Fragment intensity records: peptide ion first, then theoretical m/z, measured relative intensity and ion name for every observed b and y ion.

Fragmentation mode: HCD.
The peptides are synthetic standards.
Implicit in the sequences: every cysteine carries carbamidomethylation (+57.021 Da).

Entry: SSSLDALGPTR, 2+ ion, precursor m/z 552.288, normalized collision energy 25
mass=175.071, height=14 <b2>
mass=175.119, height=11 <y1>
mass=262.103, height=16 <b3>
mass=276.167, height=2 <y2>
mass=373.219, height=17 <y3>
mass=375.187, height=7 <b4>
mass=430.241, height=100 <y4>
mass=465.256, height=6 <y9++>
mass=490.214, height=13 <b5>
mass=543.325, height=38 <y5>
mass=561.251, height=9 <b6>
mass=614.362, height=39 <y6>
mass=674.336, height=14 <b7>
mass=729.389, height=96 <y7>
mass=842.473, height=31 <y8>
mass=929.505, height=25 <y9>
mass=1016.537, height=2 <y10>

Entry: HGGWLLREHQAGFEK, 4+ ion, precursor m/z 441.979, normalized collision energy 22
mass=147.113, height=27 <y1>
mass=195.088, height=5 <b2>
mass=276.155, height=8 <y2>
mass=340.174, height=17 <y6++>
mass=362.858, height=12 <b9+++>
mass=405.544, height=93 <b10+++>
mass=405.547, height=93 <y10+++>
mass=423.224, height=7 <y3>
mass=429.223, height=43 <b11+++>
mass=448.230, height=24 <b12+++>
mass=475.254, height=13 <b8++>
mass=480.245, height=42 <y4>
mass=497.253, height=26 <b13+++>
mass=505.269, height=6 <y12+++>
mass=524.276, height=7 <y13+++>
mass=540.267, height=63 <b14+++>
mass=543.283, height=45 <y14+++>
mass=543.783, height=100 <b9++>
mass=551.273, height=66 <b5>
mass=551.275, height=66 <y9++>
mass=551.282, height=66 <y5>
mass=607.812, height=22 <b10++>
mass=607.817, height=22 <y10++>
mass=643.331, height=2 <b11++>
mass=664.357, height=5 <b6>
mass=664.359, height=5 <y11++>
mass=671.842, height=14 <b12++>
mass=679.341, height=8 <y6>
mass=745.376, height=5 <b13++>

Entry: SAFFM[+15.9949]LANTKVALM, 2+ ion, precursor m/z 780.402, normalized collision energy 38
mass=150.058, height=51 <y1>
mass=159.076, height=41 <b2>
mass=263.142, height=55 <y2>
mass=306.145, height=100 <b3>
mass=453.213, height=20 <b4>
mass=561.343, height=18 <y5>
mass=600.249, height=15 <b5>
mass=649.334, height=15 <b12++>
mass=662.391, height=10 <y6>
mass=713.333, height=10 <b6>
mass=776.433, height=7 <y7>
mass=784.370, height=10 <b7>
mass=847.471, height=11 <y8>
mass=960.555, height=8 <y9>
mass=999.460, height=11 <b9>
mass=1226.624, height=4 <b11>

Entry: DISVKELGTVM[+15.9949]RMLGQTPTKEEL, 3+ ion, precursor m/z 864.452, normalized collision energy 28
mass=132.102, height=27 <y1>
mass=229.118, height=100 <b2>
mass=316.150, height=56 <b3>
mass=518.282, height=41 <y4>
mass=672.356, height=46 <b6>
mass=716.383, height=92 <y6>
mass=817.430, height=55 <y7>
mass=842.462, height=33 <b8>
mass=903.958, height=81 <y16++>
mass=938.487, height=76 <b17++>
mass=960.500, height=47 <y17++>
mass=1025.021, height=67 <y18++>
mass=1037.537, height=34 <b19++>
mass=1089.069, height=92 <y19++>
mass=1182.119, height=60 <y21++>